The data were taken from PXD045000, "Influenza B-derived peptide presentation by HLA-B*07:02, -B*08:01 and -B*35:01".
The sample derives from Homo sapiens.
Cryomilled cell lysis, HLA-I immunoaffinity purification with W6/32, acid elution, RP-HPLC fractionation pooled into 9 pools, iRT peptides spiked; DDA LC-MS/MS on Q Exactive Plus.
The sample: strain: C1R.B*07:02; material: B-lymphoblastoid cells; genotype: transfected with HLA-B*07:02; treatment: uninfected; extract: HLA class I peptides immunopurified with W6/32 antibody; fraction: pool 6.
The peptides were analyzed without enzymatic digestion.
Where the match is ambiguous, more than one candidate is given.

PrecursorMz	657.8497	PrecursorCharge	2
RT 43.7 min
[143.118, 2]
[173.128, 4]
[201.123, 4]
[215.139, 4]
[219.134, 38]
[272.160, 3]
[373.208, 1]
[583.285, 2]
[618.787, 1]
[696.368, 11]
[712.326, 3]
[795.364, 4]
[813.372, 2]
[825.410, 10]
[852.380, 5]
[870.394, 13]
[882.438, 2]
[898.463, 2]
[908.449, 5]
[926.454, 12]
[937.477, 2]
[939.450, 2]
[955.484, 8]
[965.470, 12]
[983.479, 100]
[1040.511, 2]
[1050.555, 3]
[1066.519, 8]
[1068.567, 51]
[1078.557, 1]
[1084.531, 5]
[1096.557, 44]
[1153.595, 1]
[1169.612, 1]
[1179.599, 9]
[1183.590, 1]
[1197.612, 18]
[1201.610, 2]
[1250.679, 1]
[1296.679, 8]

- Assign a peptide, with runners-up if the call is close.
  IPRDVDETGITV
Certainty: confident, 99%

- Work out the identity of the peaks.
  y2 219.134
y11 1201.610
b6 696.368
b7 825.410
b8 926.454
b9 983.479
b10 1096.557
b11 1197.612
y2-H2O 201.123
y11-H2O 1183.590
b8-H2O 908.449
b9-H2O 965.470
b10-H2O 1078.557
b11-H2O 1179.599
a8 898.463
a9 955.484
a10 1068.567
a11 1169.612
internal-IT 215.139
internal-TGI 272.160
internal-TGIT 373.208
internal-PRDVD 583.285
internal-PRDVDE 712.326

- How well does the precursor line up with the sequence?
  Using the theoretical m/z of 657.8486, one obtains an error of +1.6 ppm.

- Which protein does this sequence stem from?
  Zinc finger CCCH domain-containing protein 15 (ZC3H15, Q8WU90), residues 338 to 349.